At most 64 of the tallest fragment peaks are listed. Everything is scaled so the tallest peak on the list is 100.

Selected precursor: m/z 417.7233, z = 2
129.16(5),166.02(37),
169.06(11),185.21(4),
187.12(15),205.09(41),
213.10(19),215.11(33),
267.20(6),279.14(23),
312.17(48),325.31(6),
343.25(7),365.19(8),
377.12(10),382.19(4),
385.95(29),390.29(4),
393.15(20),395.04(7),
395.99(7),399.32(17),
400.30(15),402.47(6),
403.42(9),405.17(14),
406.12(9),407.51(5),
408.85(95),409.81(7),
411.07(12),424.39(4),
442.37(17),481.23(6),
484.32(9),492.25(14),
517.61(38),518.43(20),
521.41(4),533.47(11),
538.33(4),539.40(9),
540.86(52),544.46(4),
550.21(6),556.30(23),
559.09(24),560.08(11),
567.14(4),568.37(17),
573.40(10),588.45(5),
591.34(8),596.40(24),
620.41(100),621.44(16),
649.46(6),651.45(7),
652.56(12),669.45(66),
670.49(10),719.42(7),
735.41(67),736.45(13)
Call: VDKVNIM(+15.99) - near certain
Modifications: oxidation on M7 | Chemical formula: C35H63N9O12S | Calculated monoisotopic mass: 833.4317 Da | Share of listed intensity explained: 50% | Cleavages seen: 6 of 6 | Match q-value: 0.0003 | Protein: Large ribosomal subunit protein uL23 (rplW, P42924) | Position in protein: 51-57 | Measured neutral mass: 833.432 Da
Ion assignments: y1 = 166.02; a2 = 187.12; b2 = 215.11; y2 = 279.14; b3-H2O = 325.31; b3 = 343.25; y3 = 393.15; precursor-H2O++ = 408.85; b4-H2O = 424.39; b4 = 442.37; y4 = 492.25; b5-H2O = 538.33; b5 = 556.30; y5 = 620.41; y5 isotope = 621.44; b6-H2O = 651.45; b6 = 669.45; b6 isotope = 670.49; y6 = 735.41; y6 isotope = 736.45

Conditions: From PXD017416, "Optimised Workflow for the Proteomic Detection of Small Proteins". The biological material was derived from Bacillus subtilis subsp. subtilis str. 168. It compares small protein enrichment on small-pore solid phase material, alternative proteases to trypsin (Lys-C, Arg-C, chymotrypsin) and a proteogenomic search database, and applies the protocol to cells grown under 14 conditions. Experimental condition: strain: 168 trp+; material: cells (intracellular proteins); extract: Arg-C digest; method: LTQ Orbitrap Elite, CID. The sample was digested using trypsin. Fragmentation | CID. Fragment masses are of low resolution, good to about 0.5 m/z.